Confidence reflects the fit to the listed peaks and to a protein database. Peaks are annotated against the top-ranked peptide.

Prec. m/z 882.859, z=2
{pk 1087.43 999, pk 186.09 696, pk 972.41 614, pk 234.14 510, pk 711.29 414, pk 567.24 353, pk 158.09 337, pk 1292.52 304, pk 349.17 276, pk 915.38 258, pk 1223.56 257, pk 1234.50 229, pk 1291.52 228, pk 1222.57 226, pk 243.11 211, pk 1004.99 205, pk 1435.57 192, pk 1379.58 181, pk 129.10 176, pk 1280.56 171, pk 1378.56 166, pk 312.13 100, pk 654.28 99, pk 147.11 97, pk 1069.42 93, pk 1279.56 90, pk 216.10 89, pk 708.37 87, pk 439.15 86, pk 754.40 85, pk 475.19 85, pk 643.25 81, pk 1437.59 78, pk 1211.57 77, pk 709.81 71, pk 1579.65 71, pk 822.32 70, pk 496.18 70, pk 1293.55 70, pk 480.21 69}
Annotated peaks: [(147.11, "y1 +K"), (234.14, "y2 +S"), (349.17, "y3 +D"), (480.21, "y4 +M"), (567.24, "y5 +S"), (654.28, "y6 +S"), (711.29, "y7 +G"), (915.38, "y9 +GF"), (972.41, "y10 +G"), (1087.43, "y11 +N[Deamidated]"), (1234.50, "y12 +F"), (1291.52, "y13 +G"), (1378.56, "y14 +S"), (1435.57, "y15 +G"), (186.09, "b2 +NA"), (243.11, "b3 +G"), (129.10, "y1-H2O"), (1069.42, "y11-H2O"), (312.13, "b4-H2O"), (158.09, "a2"), (216.10, "int(AGS)"), (1292.52, "y13 isotope")]
What it could be:
  NAGSGSGFN[Deamidated]GGFGSSMDSK, 99%
Mods: deamidation on N9 | Calculated monoisotopic mass: 1763.7057 Da | Explained intensity: 76% | Source protein: TAR DNA-binding protein 43 (TARDBP, Q13148) | Location: 390-408

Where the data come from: Taxon: Homo sapiens. The sample: strain: K562; treatment: none (nuclear proteome); extract: nuclear extract, FASP digest; method: label-free, SAX fractionation; fraction: SAX pH 6. Fragmentation type: HCD.